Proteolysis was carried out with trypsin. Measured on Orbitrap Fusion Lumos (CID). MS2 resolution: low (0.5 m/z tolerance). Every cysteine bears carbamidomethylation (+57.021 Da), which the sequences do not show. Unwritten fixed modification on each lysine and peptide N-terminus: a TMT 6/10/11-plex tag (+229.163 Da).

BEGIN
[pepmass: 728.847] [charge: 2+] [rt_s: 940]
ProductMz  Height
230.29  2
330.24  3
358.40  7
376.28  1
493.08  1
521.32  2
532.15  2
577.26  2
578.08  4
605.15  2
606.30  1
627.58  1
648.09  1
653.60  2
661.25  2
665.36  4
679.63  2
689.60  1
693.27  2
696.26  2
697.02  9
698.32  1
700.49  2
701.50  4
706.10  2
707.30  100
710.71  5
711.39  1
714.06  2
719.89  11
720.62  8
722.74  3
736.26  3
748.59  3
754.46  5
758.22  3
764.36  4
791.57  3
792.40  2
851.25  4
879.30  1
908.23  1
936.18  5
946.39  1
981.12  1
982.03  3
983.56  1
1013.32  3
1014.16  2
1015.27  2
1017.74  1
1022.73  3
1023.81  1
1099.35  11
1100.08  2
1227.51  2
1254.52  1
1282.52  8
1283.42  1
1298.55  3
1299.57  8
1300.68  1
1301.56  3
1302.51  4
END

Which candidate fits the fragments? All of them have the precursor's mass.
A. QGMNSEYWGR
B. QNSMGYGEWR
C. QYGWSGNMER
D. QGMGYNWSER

Final answer: C, QYGWSGNMER.

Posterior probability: 99%
Interpreted peaks: 330.24: a1; 358.40: b1; 521.32: b2; 578.08: b3; 693.27: y6; 719.89: precursor-H2O++; 736.26: a4; 764.36: b4; 851.25: b5; 936.18: y8; 1099.35: y9; 1282.52: b9; 1283.42: b9 isotope